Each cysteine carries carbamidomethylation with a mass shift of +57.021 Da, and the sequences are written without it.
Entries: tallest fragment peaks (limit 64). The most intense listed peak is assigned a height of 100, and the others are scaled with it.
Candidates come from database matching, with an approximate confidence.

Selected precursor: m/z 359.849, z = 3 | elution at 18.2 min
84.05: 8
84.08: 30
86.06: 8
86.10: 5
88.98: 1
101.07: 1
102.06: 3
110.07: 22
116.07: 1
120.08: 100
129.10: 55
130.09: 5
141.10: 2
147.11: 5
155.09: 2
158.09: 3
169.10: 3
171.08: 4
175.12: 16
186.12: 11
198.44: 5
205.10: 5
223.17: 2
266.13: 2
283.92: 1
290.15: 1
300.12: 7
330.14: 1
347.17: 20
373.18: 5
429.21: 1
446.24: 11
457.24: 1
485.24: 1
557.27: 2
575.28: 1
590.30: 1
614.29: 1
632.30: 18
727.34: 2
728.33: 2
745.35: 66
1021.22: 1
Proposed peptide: FGKP(+15.99)GEVGDR
Match confidence: medium, 75%
Precursor neutral mass: 1076.525 Da
Ions assigned:
120.08	imm(F)
745.35	y7+
84.08	imm(K-NH3)
347.17	y3+
632.30	b6+
175.12	y1+
446.24	b4+
186.12	GK internal
84.05	imm(E-H2O)
300.12	P(+15.99)GE internal
373.18	y7++
205.10	b2+
171.08	P(+15.99)G internal
158.09	y1-NH3+
102.06	imm(E)
727.34	y7-H2O+
557.27	y5-H2O+
290.15	y2+
575.28	y5+
614.29	b6-H2O+
429.21	b4-NH3+
330.14	y3-NH3+

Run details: Sampled organism(s): Schistosoma mansoni. Recorded for this sample: material: esophageal fragment; time: adult, 45 days after mouse infection. Protein digestion was performed with trypsin.